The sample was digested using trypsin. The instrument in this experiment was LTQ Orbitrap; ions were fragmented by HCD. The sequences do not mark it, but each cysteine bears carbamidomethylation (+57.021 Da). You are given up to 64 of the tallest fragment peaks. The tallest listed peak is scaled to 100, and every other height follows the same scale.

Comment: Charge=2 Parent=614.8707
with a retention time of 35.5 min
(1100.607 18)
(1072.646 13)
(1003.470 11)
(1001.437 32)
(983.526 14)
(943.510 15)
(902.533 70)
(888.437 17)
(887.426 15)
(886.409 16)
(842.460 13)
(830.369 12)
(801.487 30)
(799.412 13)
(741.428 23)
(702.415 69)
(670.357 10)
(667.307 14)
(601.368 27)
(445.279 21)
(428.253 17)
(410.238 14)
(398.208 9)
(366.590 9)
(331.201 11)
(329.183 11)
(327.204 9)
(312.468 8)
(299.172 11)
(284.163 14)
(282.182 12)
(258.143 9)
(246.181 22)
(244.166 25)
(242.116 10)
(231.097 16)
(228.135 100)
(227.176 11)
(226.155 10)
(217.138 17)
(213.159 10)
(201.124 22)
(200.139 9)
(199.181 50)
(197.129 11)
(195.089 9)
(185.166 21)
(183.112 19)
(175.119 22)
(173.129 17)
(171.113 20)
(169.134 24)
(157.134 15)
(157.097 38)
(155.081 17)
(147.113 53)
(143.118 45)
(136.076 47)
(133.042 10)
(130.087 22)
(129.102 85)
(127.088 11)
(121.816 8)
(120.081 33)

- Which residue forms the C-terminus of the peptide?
  K, that is, lysine.

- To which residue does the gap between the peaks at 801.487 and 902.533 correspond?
  Gap of 101.046 observed, consistent with residue mass 101.048 for threonine (T).

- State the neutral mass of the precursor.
  Evaluating 2 × (m/z − 1.00728) gives 1227.727 Da.

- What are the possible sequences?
    GVAVTVTGVAQVK, 99%

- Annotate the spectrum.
  129.102 a_2; 130.087 y_1-NH3; 143.118 internal VA-CO; 147.113 y_1; 157.097 b_2; 171.113 internal VA; 173.129 internal VT-CO; 183.112 internal VT-H2O; 200.139 a_3; 201.124 internal VT; 228.135 b_3; 246.181 y_2; 299.172 internal VAQ; 327.204 b_4; 329.183 internal TGVA; 410.238 b_5-H2O; 428.253 b_5; 445.279 y_4; 601.368 y_6; 702.415 y_7; 801.487 y_8; 902.533 y_9; 1072.646 y_11

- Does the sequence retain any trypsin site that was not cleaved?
  Missed cleavages: none.

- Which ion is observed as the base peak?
  The ion b_3 gives the peak at m/z 228.135; it corresponds to the first 3 residues (GVA), charge 1+.